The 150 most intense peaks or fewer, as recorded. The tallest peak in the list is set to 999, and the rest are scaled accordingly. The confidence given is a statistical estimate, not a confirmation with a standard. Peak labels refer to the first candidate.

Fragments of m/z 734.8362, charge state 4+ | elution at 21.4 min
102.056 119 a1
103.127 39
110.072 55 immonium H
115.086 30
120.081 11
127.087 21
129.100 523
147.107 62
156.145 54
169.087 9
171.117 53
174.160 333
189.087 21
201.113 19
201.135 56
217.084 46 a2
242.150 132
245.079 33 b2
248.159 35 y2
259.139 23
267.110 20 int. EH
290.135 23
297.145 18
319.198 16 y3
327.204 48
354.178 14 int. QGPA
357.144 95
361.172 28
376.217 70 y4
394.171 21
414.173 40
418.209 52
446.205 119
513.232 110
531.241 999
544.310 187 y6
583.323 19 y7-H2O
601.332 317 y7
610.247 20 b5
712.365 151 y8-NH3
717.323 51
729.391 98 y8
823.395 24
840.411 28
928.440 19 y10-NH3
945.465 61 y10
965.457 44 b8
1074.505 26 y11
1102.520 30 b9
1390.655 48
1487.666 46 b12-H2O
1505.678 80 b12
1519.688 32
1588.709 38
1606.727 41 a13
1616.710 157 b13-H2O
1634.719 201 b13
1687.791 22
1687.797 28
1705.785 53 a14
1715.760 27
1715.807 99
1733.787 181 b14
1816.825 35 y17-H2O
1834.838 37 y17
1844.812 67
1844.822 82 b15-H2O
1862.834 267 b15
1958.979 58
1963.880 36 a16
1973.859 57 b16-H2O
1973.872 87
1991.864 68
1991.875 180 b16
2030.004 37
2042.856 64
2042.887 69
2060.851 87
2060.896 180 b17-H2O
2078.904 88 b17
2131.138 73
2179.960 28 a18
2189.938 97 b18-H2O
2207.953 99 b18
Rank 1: EDVEHELLHHEHEVEESEQGPAGATK [confident, 99%]
Molecular formula: C123H186N36O48
Calculated mass: 2935.3220 Da
Intensity explained: 46%
Bond coverage: 16 of 25
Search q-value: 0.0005
Observed mass: 2935.316 Da

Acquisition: The enzyme used for digestion was trypsin.